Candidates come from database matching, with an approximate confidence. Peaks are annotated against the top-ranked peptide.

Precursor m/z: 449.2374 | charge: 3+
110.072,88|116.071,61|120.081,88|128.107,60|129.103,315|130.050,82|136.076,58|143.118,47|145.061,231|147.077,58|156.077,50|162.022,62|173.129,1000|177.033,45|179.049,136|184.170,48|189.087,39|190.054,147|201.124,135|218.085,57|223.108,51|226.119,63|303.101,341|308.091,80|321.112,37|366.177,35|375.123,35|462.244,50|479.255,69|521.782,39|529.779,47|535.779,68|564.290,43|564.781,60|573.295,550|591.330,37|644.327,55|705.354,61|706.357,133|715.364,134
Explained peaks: y2 at 223.108, y5 at 644.327, y6 at 715.364, y8^2 at 479.255, y9^2 at 529.779, y10^2 at 573.295, b2 at 201.124, y10-H2O^2 at 564.290, y10-NH3^2 at 564.781, a2 at 173.129, int ST at 189.087, immonium H at 110.072, immonium F at 120.081
Top candidate: TVSTNKAQRHFG
Certainty: almost certain, 99%
Chemical formula: C57H92N20O18; Backbone bonds with an ion: 6 of 11; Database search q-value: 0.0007; Neutral mass: 1344.690 Da

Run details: The sample is from Mus musculus. No digest: the peptides were measured without adding a protease. The technique used to fragment the peptides was HCD.